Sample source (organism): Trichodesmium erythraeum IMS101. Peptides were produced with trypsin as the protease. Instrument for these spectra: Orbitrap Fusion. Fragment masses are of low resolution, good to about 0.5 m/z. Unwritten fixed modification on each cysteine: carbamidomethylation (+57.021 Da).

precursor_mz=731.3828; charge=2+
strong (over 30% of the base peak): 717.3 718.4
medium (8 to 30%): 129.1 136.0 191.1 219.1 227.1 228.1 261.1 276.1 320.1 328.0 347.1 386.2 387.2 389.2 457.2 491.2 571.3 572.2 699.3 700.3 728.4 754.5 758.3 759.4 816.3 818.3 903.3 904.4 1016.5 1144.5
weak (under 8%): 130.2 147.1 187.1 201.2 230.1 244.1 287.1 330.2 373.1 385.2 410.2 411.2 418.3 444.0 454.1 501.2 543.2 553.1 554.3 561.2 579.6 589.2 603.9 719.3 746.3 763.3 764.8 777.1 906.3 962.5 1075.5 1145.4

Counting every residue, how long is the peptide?
The peptide has 14 residues.

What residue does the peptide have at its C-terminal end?
Lysine [K].

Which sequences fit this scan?
FAVGALSVPETENK
Confidence: secure

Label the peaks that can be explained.
y_1-H2O 129.1
y_1 147.1
a_2 191.1
b_2-H2O 201.2
b_2 219.1
y_2-NH3 244.1
y_2 261.1
a_4 347.1
y_3-NH3 373.1
a_5 418.3
y_4 491.2
y_6-H2O 699.3
y_6-NH3 700.3
y_6 717.3
y_6 isotope 718.4
y_7 816.3
y_8 903.3
y_8 isotope 904.4
y_9 1016.5
y_11 1144.5
y_11 isotope 1145.4

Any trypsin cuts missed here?
No missed sites.

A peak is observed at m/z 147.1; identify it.
mz=147.1; ion=y_1; description=the last residue (K), charge 1+

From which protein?
NmrA-like (Tery_3162, Q10ZN4), residues 185 to 198.

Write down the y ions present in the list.
y1, y2, y4, y6, y7, y8, y9 and y11.